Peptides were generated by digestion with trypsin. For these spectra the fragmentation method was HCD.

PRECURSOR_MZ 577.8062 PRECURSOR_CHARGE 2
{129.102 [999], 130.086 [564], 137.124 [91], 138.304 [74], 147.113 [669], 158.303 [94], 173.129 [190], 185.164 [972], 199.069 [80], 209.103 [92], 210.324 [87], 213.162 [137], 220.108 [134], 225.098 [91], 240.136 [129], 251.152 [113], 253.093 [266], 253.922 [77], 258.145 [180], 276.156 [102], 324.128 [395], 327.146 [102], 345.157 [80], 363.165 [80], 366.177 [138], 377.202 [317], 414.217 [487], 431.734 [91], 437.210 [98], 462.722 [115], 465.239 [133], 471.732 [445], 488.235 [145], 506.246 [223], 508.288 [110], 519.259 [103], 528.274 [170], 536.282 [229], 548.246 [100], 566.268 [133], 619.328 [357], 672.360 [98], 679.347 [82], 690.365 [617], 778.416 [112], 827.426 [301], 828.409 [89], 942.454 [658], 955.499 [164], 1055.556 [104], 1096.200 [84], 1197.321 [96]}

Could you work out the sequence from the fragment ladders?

The precursor's neutral mass is 1153.598 Da, given m/z 577.8062 and charge 2+.

Stepping through the y ions from the C-terminus, beginning from water plus a proton (19.018):
y1 147.113: +128.095 = K
y2 276.156: +129.043 = E
y3 377.202: +101.046 = T
y4 506.246: +129.044 = E
y5 619.328: +113.082 = L/I
y6 690.365: +71.037 = A
y7 827.426: +137.061 = H
y8 942.454: +115.028 = D
y9 1055.556: +113.102 = L/I
Mass difference, last y ion to MH+: 99.05 = V

With a proton (1.007) as the starting point, the b ladder from the N-terminus reads:
b2 213.162: +212.155 = a gap that fits L/I + V (order open)
b4 465.239: +252.077 = a gap that fits D + H (order open)
b5 536.282: +71.043 = A
b7 778.416: +242.134 = a gap that fits E + L/I, or K + N (order open)
What is left from the last b ion to MH+ less water: 358.18 = an unresolved gap

Record: peptide VIDHAIETEK, matched; mass 1153.598 Da, calculated. Caveat: nothing in these steps tells L from I.

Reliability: 99%
Assigned peaks:
- 129.102: y1-H2O
- 185.164: a2
- 147.113: y1
- 942.454: y8
- 690.365: y6
- 130.086: y1-NH3
- 414.217: y7++
- 471.732: y8++
- 324.128: DHA internal
- 619.328: y5
- 377.202: y3
- 827.426: y7
- 253.093: DH internal
- 536.282: b5
- 506.246: y4
- 258.145: y2-H2O
- 528.274: y9++
- 488.235: y4-H2O
- 366.177: IDH internal
- 213.162: b2
- 465.239: b4
- 462.722: y8-H2O++
- 778.416: b7
- 508.288: a5
- 1055.556: y9
- 519.259: y9-H2O++
- 276.156: y2
- 672.360: y6-H2O
- 209.103: HA internal
- 225.098: DH-CO internal